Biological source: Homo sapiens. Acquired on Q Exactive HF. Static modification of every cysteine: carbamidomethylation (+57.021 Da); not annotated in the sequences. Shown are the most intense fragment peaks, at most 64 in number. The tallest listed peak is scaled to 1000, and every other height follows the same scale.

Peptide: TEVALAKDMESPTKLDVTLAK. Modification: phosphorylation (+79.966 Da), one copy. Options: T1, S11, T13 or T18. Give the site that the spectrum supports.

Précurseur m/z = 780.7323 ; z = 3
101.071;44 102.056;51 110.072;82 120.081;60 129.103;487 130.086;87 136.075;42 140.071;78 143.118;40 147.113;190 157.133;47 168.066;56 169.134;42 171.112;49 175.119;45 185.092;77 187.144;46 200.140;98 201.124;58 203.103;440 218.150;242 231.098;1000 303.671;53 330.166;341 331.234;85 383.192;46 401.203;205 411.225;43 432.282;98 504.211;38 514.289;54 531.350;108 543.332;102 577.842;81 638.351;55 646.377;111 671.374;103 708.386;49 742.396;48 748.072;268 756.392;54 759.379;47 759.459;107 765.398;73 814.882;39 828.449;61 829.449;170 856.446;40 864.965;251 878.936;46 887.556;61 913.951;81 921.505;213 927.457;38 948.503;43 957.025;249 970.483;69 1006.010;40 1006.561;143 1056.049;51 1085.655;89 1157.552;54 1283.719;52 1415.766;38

The modification is assigned to S11: TEVALAKDMES[+79.9663]PTKLDVTLAK. A modification at S11 accounts for y(10)^2+ at 543.332 and y(10) at 1085.655, whereas one at T13 does not. Evidence: y(5) at 531.350, y(6) at 646.377 and y(7) at 759.459. Fits S11. Does not fit T18. S11 accounts for b(2) at 231.098, b(3) at 330.166 and b(4) at 401.203, which T1 cannot do.

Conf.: confident
Peaks accounted for: 102.06 (imm E) | 129.10 (y(1)-18) | 130.09 (y(1)-17) | 143.12 (internal VA-28) | 147.11 (y(1)) | 171.11 (internal VA) | 200.14 (y(2)-18) | 201.12 (y(2)-17) | 203.10 (a(2)) | 218.15 (y(2)) | 231.10 (b(2)) | 330.17 (b(3)) | 331.23 (y(3)) | 383.19 (b(4)-18) | 401.20 (b(4)) | 432.28 (y(4)) | 504.21 (internal KDME) | 514.29 (b(5)) | 531.35 (y(5)) | 543.33 (y(10)^2+) | 577.84 (y(11)-98^2+) | 646.38 (y(6)) | 748.07 (prec-98^3+) | 759.46 (y(7)) | 765.40 (y(14)-98^2+) | 828.45 (b(8)) | 829.45 (y(15)-98^2+) | 864.97 (y(16)-98^2+) | 887.56 (y(8)) | 913.95 (y(16)^2+) | 921.51 (y(17)-98^2+) | 957.03 (y(18)-98^2+) | 1006.01 (y(18)^2+) | 1006.56 (y(19)-98^2+) | 1085.66 (y(10)) | 1157.55 (b(11)-98) | 1283.72 (y(12)-98)